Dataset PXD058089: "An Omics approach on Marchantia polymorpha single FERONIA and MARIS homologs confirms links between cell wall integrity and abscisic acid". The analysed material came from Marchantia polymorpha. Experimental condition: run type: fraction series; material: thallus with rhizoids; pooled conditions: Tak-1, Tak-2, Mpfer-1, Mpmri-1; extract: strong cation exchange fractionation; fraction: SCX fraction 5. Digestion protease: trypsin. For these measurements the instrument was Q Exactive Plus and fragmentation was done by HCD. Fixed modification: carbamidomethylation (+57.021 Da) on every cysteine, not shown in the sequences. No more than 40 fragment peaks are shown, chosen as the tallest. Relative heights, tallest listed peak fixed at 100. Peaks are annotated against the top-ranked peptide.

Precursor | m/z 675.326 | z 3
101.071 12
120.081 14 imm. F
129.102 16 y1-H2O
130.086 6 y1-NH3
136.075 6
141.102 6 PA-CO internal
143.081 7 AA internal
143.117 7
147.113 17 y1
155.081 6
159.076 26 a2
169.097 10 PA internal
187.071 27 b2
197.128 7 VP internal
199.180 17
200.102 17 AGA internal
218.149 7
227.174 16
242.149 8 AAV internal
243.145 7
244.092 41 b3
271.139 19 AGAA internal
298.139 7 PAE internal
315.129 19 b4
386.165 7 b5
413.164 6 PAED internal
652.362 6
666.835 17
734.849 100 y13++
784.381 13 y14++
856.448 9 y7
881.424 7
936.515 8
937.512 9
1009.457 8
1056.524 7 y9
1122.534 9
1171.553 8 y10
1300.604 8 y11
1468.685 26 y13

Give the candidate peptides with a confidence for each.
DAGAAAVPAEDAESAEFFKK
Estimated confidence: almost certain, 99%

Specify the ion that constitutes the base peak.
m/z 734.849, ion y13++, the last 13 residues (PAEDAESAEFFKK), charge 2+.

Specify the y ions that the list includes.
y1, y7, y9, y10, y11, y13 and y14.

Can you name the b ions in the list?
b2, b3, b4 and b5.

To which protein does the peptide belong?
ATP synthase F1 complex delta/epsilon subunit N-terminal domain-containing protein (Mp_7g19560, A0AAF6C1H2), residues 28 to 47.